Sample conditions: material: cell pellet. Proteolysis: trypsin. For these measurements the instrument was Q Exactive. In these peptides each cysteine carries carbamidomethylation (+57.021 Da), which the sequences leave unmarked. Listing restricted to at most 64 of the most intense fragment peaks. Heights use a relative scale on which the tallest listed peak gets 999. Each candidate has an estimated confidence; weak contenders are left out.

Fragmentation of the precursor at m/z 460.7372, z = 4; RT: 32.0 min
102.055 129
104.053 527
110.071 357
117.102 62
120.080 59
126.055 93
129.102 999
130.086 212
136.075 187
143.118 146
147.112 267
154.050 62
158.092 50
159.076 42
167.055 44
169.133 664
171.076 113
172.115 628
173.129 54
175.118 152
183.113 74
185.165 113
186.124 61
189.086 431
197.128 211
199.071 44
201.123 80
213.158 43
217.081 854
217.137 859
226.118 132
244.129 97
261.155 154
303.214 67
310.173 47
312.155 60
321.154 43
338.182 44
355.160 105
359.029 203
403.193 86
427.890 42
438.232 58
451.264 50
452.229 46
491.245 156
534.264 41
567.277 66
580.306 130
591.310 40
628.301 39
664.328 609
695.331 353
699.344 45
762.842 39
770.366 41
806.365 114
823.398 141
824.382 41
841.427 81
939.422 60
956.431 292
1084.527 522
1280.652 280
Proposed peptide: MISEVPVKDAAAHTENK - 99%
Mods: none
Chemical formula: C78H130N22O27S
Calculated monoisotopic mass: 1838.9196 Da
Backbone bonds with an ion: 10 of 16
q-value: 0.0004
Protein match: Uncharacterized protein (HMPREF9195_01592, A0AA87TG80)
Position in protein: 365-381
Fragment ions: 102.055 -> immonium E; 104.053 -> immonium M; 110.071 -> immonium H; 129.102 -> y1-H2O; 130.086 -> y1-NH3; 147.112 -> y1; 217.137 -> a2; 244.129 -> y2-NH3; 261.155 -> y2; 491.245 -> y4; 534.264 -> y10-NH3++; 628.301 -> y5; 699.344 -> y6; 770.366 -> y7; 823.398 -> y8-H2O; 824.382 -> y8-NH3; 841.427 -> y8; 939.422 -> y9-NH3; 956.431 -> y9; 1084.527 -> y10; 1280.652 -> y12